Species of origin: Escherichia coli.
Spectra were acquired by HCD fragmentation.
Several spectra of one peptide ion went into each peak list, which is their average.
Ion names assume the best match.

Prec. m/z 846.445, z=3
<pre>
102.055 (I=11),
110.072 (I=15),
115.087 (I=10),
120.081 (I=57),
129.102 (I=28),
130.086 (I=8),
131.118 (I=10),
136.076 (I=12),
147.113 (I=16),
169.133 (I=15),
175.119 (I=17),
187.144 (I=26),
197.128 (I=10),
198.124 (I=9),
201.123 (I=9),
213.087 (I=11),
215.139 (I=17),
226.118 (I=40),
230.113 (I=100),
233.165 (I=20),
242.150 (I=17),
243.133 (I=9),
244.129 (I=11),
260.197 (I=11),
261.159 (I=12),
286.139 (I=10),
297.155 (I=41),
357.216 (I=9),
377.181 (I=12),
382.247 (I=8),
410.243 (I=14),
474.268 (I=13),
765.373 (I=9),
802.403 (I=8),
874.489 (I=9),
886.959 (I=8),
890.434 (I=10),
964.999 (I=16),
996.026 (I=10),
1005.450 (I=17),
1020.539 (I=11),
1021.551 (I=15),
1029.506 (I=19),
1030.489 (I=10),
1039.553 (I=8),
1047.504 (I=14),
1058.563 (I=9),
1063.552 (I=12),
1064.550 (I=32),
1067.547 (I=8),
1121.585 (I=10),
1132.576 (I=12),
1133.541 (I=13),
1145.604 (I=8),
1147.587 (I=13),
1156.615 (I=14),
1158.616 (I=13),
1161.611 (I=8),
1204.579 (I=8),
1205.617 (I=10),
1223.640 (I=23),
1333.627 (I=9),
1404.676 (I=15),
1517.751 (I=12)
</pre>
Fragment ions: 175.119 [y1 +R], 474.268 [y4 +GEI], 890.434 [y8], 1005.450 [y9 +D], 1133.541 [y10 +K], 1204.579 [y11 +A], 1333.627 [y12 +E], 1404.676 [y13 +A], 1517.751 [y14 +I], 886.959 [y17^2 +AAI], 964.999 [y19^2 +GV], 1064.550 [y21^2 +AQ], 1156.615 [y23^2 +AI], 226.118 [b2 +PQ], 297.155 [b3 +A], 410.243 [b4 +I], 1020.539 [y20-17^2], 1147.587 [y23-18^2], 198.124 [a2], 382.247 [a4], 242.150 [int. VAA], 102.055 [Imm-E]
Call: PQAIAQGVAAIIAEAKDEATDGEIR (99%)
Modifications: none
Theoretical neutral mass: 2536.3133 Da
Cleavages seen: 14 of 24
Organism: Escherichia coli
Order taken from the database: P1-Q2, A5-Q6, G7-V8, A9-I11, E18-D21, G22-I24